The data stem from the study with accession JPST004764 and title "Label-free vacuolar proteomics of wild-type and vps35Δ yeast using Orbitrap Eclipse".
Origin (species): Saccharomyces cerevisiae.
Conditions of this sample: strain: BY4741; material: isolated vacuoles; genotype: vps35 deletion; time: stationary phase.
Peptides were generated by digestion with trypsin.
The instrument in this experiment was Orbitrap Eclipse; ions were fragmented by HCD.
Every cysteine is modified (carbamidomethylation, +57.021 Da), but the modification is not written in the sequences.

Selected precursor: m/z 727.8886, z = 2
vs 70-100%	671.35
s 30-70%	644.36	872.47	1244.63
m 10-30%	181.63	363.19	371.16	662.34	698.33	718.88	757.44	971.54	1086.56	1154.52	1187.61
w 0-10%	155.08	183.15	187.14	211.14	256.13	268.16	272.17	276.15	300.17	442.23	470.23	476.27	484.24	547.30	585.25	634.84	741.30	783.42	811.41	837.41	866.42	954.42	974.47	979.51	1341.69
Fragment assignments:
  155.08 int. PG
  183.15 a2
  211.14 b2
  256.13 int. PGT
  268.16 b3
  276.15 y2
  363.19 y3
  371.16 int. PGTD
  470.23 int. PGTDV
  476.27 y4
  484.24 b5
  547.30 y5
  585.25 int. PGTDVD
  644.36 y6
  662.34 y13-H2O++
  671.35 y13++
  698.33 b7
  718.88 prec-H2O++
  757.44 y7
  783.42 a8
  811.41 b8
  872.47 y8
  971.54 y9
  979.51 b10
  1086.56 y10
  1187.61 y11
  1244.63 y12
  1341.69 y13
Ranked matches:
1. LPGTDVDLPALSEK (confident)
Formula: C64H107N15O23
Precursor error: -2.6 ppm
Intensity explained: 84%
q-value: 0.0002
Protein's organism: Saccharomyces cerevisiae
Observed mass: 1453.763 Da
Order not shown by the fragments: E13-K14